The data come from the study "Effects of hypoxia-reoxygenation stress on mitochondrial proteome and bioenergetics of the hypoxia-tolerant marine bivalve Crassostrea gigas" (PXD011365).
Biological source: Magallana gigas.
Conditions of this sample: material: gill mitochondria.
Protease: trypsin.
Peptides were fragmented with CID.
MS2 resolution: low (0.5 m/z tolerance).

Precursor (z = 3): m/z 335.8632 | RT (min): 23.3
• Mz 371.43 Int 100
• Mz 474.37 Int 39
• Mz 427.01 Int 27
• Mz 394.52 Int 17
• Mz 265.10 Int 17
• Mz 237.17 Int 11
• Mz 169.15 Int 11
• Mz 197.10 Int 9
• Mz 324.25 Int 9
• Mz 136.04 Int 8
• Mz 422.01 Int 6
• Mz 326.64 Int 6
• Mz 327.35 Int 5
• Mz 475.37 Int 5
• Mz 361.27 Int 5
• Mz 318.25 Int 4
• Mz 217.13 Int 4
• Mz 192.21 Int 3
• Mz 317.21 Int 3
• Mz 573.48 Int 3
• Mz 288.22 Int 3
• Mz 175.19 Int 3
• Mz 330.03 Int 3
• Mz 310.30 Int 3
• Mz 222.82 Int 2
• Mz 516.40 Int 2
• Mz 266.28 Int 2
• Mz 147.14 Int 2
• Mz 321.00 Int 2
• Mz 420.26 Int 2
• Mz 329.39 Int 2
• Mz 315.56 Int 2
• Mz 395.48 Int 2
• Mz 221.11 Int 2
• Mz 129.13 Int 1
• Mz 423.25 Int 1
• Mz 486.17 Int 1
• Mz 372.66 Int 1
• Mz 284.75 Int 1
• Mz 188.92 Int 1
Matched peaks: y6²⁺ 371.43, b2 265.10, y7²⁺ 422.01, y2 288.22, y1 175.19, b5²⁺ 310.30, y4 516.40
Candidate sequences: {"YTPKEVLR": "confident"}
Formula: C46H76N12O13 | Calculated monoisotopic mass: 1004.5655 Da | Cleavages seen: 6 of 7 | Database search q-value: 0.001